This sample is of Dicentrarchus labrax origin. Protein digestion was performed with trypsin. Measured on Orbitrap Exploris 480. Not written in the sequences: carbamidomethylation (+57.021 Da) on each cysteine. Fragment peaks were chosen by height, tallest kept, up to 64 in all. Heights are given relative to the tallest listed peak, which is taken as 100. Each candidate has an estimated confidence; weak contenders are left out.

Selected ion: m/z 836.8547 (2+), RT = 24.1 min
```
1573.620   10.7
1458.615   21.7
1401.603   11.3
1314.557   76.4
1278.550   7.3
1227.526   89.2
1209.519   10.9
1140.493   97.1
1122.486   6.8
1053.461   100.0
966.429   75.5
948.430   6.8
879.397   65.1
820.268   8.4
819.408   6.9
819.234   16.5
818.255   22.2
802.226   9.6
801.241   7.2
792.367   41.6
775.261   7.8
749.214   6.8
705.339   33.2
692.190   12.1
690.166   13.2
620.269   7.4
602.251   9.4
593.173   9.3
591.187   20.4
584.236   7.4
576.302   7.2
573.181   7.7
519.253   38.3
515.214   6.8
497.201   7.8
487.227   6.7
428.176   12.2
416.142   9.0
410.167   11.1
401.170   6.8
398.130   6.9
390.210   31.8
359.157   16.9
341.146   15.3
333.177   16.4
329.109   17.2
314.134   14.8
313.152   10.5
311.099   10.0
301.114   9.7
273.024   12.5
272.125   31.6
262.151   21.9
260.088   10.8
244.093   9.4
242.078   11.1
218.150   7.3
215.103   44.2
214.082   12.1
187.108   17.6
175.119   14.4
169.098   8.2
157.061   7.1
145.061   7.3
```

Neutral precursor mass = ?
1671.695 Da; that is (m/z − 1.00728) times 2.

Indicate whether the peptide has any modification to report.
No.

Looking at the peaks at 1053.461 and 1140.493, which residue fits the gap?
Gap: 87.032 | Match: serine (S) | Residue mass: 87.032

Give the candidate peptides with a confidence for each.
VDGSSSSSSSSWEQSR (0.99)

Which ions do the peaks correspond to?
- int GS, 145.061
- y1, 175.119
- a2, 187.108
- b2, 215.103
- int DGS-H2O, 242.078
- int DGS, 260.088
- y2, 262.151
- b3, 272.125
- b4-H2O, 341.146
- b4, 359.157
- y3, 390.210
- b5-H2O, 428.176
- b6-H2O, 515.214
- y4, 519.253
- y5, 705.339
- y6, 792.367
- y7, 879.397
- y8, 966.429
- y9, 1053.461
- y10-H2O, 1122.486
- y10, 1140.493
- y11-H2O, 1209.519
- y11, 1227.526
- y12, 1314.557
- y14, 1458.615

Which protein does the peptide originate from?
Ig-like domain-containing protein (A0A8P4GRD4), residues 55 to 70; the same sequence is also encoded elsewhere (other genes: 2).

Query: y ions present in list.
y1, y2, y3, y4, y5, y6, y7, y8, y9, y10, y11, y12 and y14.

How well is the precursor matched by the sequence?
Calc. m/z 836.8559, error -1.4 ppm.

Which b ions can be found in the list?
b2, b3 and b4.